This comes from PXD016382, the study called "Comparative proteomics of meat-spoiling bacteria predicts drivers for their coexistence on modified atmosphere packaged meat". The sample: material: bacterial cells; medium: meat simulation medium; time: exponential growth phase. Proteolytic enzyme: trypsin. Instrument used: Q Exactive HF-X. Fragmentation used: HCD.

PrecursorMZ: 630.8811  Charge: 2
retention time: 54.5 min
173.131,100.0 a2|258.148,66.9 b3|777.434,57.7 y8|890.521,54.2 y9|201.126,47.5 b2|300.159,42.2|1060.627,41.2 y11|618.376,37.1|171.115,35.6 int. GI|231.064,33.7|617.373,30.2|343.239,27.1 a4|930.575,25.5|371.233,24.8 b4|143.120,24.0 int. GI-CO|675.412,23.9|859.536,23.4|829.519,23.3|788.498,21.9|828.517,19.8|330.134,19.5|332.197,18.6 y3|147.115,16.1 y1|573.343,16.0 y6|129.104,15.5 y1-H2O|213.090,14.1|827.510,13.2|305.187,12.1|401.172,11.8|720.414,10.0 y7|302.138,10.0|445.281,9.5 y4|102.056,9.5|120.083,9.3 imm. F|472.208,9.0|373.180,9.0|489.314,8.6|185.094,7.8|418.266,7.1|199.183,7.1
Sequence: TVGIIGFGAIGQK [strong, 90%]
Mods: none
Calculated monoisotopic mass: 1259.7238 Da
Explained intensity: 58%
Bonds covered: 9 of 12
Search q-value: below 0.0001
Protein: Phosphoglycerate dehydrogenase (C122C_0947, A0A9Q3SYZ3)
Position in protein: 138-150
Order taken from the database: T1-V2, G8-A9, G11-Q12